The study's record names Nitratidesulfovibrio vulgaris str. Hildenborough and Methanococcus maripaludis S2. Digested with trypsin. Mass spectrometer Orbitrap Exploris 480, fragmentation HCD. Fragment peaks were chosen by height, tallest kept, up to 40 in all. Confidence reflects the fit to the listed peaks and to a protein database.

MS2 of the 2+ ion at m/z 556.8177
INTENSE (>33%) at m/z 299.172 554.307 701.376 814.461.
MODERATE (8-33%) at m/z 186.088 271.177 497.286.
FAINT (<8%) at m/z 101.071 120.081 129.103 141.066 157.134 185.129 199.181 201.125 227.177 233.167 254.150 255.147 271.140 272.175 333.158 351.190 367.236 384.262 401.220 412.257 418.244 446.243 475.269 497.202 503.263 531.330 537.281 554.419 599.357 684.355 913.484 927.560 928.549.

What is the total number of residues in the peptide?
Number of residues: 11.

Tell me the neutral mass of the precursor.
First m/z − 1.00728, then × 2: 1111.621 Da.

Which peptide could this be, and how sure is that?
#1 GGAIIFGPQPR	firm

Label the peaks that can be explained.
701.376 y6, 814.461 y7, 554.307 y5, 299.172 b4, 271.177 a4, 497.286 y4, 186.088 b3, 384.262 a5, 272.175 y2, 412.257 b5, 157.134 int(AI-CO), 199.181 int(II-CO), 255.147 y2-NH3, 185.129 int(AI), 227.177 int(II), 537.281 y5-NH3, 684.355 y6-NH3, 120.081 imm. F, 351.190 y6²⁺, 101.071 imm. Q

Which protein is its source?
Large ribosomal subunit protein uL4 (rplD, Q72CH9, Nitratidesulfovibrio vulgaris), residues 85 to 95.

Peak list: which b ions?
b3, b4 and b5.